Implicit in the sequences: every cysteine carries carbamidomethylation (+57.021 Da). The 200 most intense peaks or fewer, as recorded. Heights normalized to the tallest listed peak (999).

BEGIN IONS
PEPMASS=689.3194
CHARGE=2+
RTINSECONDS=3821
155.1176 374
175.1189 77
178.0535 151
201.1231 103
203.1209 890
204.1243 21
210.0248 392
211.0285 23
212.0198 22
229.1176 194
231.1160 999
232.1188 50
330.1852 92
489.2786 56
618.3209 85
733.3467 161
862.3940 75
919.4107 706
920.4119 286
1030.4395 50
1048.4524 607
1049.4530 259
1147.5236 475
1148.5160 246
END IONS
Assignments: 175.12 -> y1 +R | 489.28 -> y4 +SQV | 618.32 -> y5 +E | 733.35 -> y6 +D | 862.39 -> y7 +E | 919.41 -> y8 +G | 1048.45 -> y9 +E | 1147.52 -> y10 +V | 231.12 -> b2 +VM | 330.19 -> b3 +V | 1030.44 -> y9-H2O | 203.12 -> a2 | 201.12 -> internal-VE-CO | 229.12 -> internal-VE | 204.12 -> a2 13C | 232.12 -> b2 13C | 920.41 -> y8 13C | 1049.45 -> y9 13C
First choice: VMVEGEDESQVR
Chance of being right: 0.99
Mods: none
Theoretical neutral mass: 1376.6242 Da
Mass error: +0.0 ppm
Protein's organism: Pseudomonas putida
Precursor neutral mass: 1376.624 Da
Residues the ladder does not order: V1-M2, S9-V11

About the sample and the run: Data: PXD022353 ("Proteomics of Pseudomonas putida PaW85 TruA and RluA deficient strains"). Origin (species): Pseudomonas putida KT2440. Experimental condition: strain: PaW85 (KT2440 isogenic); material: whole cells; genotype: wild type; medium: M9 glucose + casamino acids; time: mid-log phase. Proteins were digested with trypsin. The instrument in this experiment was LTQ Orbitrap XL.